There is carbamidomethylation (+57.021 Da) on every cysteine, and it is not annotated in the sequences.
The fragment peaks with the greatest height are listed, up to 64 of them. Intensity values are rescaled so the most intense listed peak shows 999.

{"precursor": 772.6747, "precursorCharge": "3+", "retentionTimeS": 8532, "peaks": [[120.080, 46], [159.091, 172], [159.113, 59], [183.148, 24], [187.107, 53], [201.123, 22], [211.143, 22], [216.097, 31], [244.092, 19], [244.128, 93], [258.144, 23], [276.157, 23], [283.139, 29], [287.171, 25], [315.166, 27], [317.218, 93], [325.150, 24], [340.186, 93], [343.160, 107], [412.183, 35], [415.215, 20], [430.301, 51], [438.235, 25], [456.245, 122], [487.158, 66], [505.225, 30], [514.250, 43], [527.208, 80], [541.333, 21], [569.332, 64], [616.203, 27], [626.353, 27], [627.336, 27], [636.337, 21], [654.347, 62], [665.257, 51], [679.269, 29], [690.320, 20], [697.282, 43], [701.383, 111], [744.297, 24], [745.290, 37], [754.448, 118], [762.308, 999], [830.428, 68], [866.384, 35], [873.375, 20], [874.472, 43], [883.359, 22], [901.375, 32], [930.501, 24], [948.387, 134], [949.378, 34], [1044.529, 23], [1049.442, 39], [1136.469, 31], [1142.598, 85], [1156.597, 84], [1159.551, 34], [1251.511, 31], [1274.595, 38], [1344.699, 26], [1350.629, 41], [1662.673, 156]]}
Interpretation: SVGAPLEPGQEDSTWPCNDEK [0.99]
Chemical formula: C97H146N26O38S
Precursor mass error: +0.5 ppm
Cleavages seen: 12 of 20
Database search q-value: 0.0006
Protein match: Phosphoenolpyruvate carboxykinase [GTP] (pckG, A0A6N2S620)
Species: Schaalia odontolytica
Observed mass: 2315.002 Da
Peak assignments:
276.157: y2+
505.225: y4+
665.257: y5+
762.308: y6+
948.387: y7+
1049.442: y8+
1136.469: y9+
1251.511: y10+
1662.673: y14+
187.107: b2+
244.128: b3+
315.166: b4+
654.347: b7+
258.144: y2-H2O+
744.297: y6-H2O+
745.290: y6-NH3+
636.337: b7-H2O+
1350.629: b14-H2O+
159.113: a2+
287.171: a4+
626.353: a7+
183.148: internal PL-CO
211.143: internal PL
283.139: internal PGQ
340.186: internal PLE
412.183: internal EPGQ
487.158: internal PCND
527.208: internal PGQED
616.203: internal PCNDE
159.091: W immonium

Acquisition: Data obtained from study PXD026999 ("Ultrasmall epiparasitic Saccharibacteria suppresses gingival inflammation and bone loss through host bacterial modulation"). Source species: Schaalia odontolytica. Cells grown 24 h in BHI; SDS boiling, freeze-thaw and washes to purify cell walls; mutanolysin release of cell wall proteins; FASP trypsin digestion; C18 cleanup; nanoLC-MS/MS on Orbitrap Fusion. The sample: material: cell wall; medium: brain heart infusion (BHI) broth; time: 24 h growth; extract: mutanolysin-released cell wall proteins. Enzyme: trypsin. The experiment used Orbitrap Fusion as its mass spectrometer.